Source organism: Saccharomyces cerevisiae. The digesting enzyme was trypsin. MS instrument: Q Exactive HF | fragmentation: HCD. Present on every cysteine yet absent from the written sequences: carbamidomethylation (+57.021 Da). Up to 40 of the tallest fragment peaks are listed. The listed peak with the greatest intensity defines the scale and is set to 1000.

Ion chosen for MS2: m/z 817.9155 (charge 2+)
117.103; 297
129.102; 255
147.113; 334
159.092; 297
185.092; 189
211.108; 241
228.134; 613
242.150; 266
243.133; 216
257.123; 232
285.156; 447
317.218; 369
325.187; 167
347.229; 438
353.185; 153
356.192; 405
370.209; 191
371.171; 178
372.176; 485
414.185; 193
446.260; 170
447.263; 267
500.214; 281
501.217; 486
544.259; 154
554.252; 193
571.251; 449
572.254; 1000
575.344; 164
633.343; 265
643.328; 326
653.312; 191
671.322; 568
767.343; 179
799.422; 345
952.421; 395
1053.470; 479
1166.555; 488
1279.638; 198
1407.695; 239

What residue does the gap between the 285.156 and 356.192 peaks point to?
The gap equals 71.036 and corresponds to alanine (A), which has a residue mass of 71.037.

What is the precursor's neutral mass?
1633.816 Da, obtained as 2 × (m/z − 1.00728).

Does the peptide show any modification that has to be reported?
No, there is none to report.

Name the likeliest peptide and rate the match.
VQGAILTGQSTSDETK
How sure: firm, 99%

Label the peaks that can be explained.
147.113 -> y1; 767.343 -> y7; 952.421 -> y9; 1053.470 -> y10; 1166.555 -> y11; 1279.638 -> y12; 1407.695 -> y14; 228.134 -> b2; 285.156 -> b3; 356.192 -> b4; 129.102 -> y1-H2O; 211.108 -> b2-NH3; 242.150 -> internal GAI; 257.123 -> internal QGA; 370.209 -> internal QGAI

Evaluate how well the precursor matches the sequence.
Since the calculated m/z is 817.9152, the error works out to +0.3 ppm.